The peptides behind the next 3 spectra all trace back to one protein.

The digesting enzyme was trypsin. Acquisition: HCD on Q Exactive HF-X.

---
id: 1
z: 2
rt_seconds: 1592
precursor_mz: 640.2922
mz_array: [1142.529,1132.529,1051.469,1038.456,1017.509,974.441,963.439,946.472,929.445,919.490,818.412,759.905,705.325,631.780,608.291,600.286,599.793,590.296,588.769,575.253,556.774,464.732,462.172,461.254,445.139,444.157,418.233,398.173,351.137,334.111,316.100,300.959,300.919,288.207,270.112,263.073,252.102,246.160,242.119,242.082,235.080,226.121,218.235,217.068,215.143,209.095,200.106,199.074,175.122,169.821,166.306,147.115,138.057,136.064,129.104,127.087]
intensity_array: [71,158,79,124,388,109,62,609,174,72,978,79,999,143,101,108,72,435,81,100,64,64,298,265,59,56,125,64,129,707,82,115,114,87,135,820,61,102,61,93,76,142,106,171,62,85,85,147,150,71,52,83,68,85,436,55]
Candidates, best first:
1) M(ox)DAQLDESQAR: confident, 99%
Assignments: 175.122 = y1, 199.074 = b2-CH4SO, 200.106 = int(AQ), 235.080 = a2, 246.160 = y2, 263.073 = b2, 270.112 = b3-CH4SO, 316.100 = b3-H2O, 334.111 = b3, 398.173 = b4-CH4SO, 444.157 = b4-H2O, 445.139 = b4-NH3, 461.254 = y4, 462.172 = b4, 464.732 = y8-H2O(2+), 575.253 = b5, 590.296 = y5, 608.291 = precursor-CH4SO(2+), 631.780 = precursor-NH3(2+), 705.325 = y6, 818.412 = y7, 929.445 = y8-NH3, 946.472 = y8, 1017.509 = y9, 1132.529 = y10

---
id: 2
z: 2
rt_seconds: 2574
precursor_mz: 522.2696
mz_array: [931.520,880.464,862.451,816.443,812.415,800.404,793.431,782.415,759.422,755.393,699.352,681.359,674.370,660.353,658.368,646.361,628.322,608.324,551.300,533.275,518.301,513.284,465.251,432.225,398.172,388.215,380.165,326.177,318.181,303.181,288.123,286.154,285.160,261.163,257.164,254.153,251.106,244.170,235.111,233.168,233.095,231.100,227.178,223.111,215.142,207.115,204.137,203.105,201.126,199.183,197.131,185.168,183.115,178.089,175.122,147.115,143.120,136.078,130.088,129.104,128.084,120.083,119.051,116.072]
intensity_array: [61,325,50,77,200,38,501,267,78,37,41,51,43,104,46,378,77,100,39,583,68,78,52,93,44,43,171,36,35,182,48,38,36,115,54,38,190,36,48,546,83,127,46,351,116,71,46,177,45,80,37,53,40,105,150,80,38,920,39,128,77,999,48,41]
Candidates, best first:
1) YSFLTEQR: confident, 99%
Assignments: 120.083 = imm(F), 136.078 = imm(Y), 175.122 = y1, 197.131 = int(LT-H2O), 207.115 = int(SF-CO), 215.142 = int(LT), 223.111 = a2, 233.095 = b2-H2O, 233.168 = int(FL-CO), 235.111 = int(SF), 251.106 = b2, 261.163 = int(FL), 286.154 = y2-NH3, 303.181 = y2, 380.165 = b3-H2O, 388.215 = y6-H2O(2+), 398.172 = b3, 432.225 = y3, 533.275 = y4, 646.361 = y5, 793.431 = y6, 862.451 = y7-H2O, 880.464 = y7
Likely also present: TEGFGGFTAR [z=2] - 231.100 = b2, 288.123 = b3, 551.300 = y5, 608.324 = y6, 755.393 = y7, 812.415 = y8

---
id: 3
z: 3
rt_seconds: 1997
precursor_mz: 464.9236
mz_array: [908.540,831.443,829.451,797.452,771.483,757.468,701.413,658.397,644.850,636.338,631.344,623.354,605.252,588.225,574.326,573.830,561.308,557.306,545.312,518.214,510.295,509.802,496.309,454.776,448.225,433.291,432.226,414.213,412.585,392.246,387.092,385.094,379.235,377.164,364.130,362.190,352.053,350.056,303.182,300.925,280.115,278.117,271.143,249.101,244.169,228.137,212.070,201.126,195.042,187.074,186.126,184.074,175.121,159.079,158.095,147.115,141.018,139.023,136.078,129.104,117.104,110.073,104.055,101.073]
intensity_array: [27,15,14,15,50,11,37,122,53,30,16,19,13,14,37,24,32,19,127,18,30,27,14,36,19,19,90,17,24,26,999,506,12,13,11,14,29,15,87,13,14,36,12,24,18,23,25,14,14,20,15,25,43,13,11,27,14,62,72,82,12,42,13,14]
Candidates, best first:
1) NNQQHILLEQR: confident, 99%
Assignments: 101.073 = imm(Q), 110.073 = imm(H), 158.095 = y1-NH3, 175.121 = y1, 212.070 = b2-NH3, 303.182 = y2, 414.213 = y3-H2O, 432.226 = y3, 454.776 = y7(2+), 509.802 = y8-H2O(2+), 510.295 = y8-NH3(2+), 545.312 = y4, 573.830 = y9-H2O(2+), 574.326 = y9-NH3(2+), 605.252 = b5-NH3, 631.344 = y10-NH3(2+), 658.397 = y5, 771.483 = y6, 908.540 = y7

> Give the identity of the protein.
Chromosome partition protein Smc (smc, A0AAW9JV18, Carnobacterium maltaromaticum).

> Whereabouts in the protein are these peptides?
MDAQLDESQAR (279-289), NNQQHILLEQR (915-925), YSFLTEQR (1002-1009).

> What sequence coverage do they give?
Out of 1190 residues, 30; that is 3%.